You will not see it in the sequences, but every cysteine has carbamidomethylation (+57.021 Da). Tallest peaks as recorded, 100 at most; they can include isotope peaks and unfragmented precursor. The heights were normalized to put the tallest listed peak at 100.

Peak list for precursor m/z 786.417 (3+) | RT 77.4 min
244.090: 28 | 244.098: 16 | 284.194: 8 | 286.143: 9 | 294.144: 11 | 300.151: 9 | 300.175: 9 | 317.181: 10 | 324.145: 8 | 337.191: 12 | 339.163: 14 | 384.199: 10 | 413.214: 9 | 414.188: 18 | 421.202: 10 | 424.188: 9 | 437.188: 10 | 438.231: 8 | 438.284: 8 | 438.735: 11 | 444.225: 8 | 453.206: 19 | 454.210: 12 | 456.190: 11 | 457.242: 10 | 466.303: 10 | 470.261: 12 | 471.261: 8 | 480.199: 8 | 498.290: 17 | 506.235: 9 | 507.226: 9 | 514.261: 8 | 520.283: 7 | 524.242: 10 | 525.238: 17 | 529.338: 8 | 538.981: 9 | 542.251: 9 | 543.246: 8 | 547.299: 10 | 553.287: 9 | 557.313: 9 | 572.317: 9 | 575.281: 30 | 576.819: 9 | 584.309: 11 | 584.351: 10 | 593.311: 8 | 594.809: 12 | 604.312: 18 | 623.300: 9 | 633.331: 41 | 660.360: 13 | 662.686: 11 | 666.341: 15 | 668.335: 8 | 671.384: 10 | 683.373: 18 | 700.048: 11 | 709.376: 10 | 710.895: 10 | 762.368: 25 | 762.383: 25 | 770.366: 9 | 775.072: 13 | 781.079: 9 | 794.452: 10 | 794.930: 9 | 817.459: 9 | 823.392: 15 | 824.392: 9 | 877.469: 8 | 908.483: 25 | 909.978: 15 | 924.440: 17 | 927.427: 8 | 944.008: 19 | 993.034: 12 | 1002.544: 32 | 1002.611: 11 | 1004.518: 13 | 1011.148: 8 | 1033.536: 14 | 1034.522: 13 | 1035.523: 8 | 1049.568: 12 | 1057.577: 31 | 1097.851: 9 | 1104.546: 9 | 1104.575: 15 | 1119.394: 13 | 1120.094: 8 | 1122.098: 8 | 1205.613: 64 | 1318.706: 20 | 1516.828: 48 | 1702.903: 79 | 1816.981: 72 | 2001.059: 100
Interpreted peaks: 633.33 y6, 762.37 y7, 438.23 y8++, 1033.54 y10, 1104.58 y11, 1205.61 y12, 1318.71 y13, 709.38 y14++, 1516.83 y15, 794.45 y16++, 1702.90 y17, 908.48 y18++, 944.01 y19++, 2001.06 y20, 1057.58 y21++, 244.09 b2, 542.25 b5, 770.37 b7, 339.16 b3-H2O, 453.21 b4-H2O, 524.24 b5-H2O, 525.24 b5-NH3, 823.39 b8-H2O, 514.26 a5, 413.21 internal NINA, 454.21 b4-H2O isotope, 824.39 b8-H2O isotope
Best match: ENINALDAVVITAGTLESGDKAR (prob. 99%)
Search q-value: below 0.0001

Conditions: Source species: Flavobacterium johnsoniae. Recorded for this sample: medium: CYE medium. The digestion used trypsin. The instrument in this experiment was timsTOF Pro.